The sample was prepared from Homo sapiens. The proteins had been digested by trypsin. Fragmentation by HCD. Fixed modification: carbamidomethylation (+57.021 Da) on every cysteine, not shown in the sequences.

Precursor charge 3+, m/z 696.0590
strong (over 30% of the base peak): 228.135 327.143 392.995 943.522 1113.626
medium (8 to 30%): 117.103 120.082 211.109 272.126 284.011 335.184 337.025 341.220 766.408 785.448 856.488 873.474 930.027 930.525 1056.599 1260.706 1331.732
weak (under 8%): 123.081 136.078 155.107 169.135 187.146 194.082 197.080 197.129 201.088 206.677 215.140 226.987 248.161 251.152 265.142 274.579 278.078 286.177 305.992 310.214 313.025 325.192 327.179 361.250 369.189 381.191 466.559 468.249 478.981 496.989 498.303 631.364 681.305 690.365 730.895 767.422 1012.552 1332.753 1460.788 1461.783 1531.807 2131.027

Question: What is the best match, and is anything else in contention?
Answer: VQLTIAEAFGISASSLHLTK (almost certain, 99%)

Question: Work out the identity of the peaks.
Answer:
| m/z | ion |
|---|---|
| 248.16 | y2 |
| 361.25 | y3 |
| 498.30 | y4 |
| 785.45 | y7 |
| 856.49 | y8 |
| 943.52 | y9 |
| 1056.60 | y10 |
| 1113.63 | y11 |
| 1260.71 | y12 |
| 1331.73 | y13 |
| 1460.79 | y14 |
| 730.90 | y14^2 |
| 1531.81 | y15 |
| 766.41 | y15^2 |
| 873.47 | y17^2 |
| 930.03 | y18^2 |
| 228.14 | b2 |
| 341.22 | b3 |
| 211.11 | b2-17 |
| 1012.55 | b10-18 |
| 187.15 | internal LT-28 |
| 197.13 | internal LT-18 |
| 201.09 | internal AE |
| 215.14 | internal LT |
| 251.15 | internal LH |
| 272.13 | internal AEA |
| 286.18 | internal TIA |
| 120.08 | Imm-F |
| 930.53 | y18^2 M+1 |
| 1461.78 | y14 M+1 |

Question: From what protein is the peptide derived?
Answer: 2-oxoglutarate and iron-dependent oxygenase domain-containing protein 3 (OGFOD3, Q6PK18), residues 188 to 207.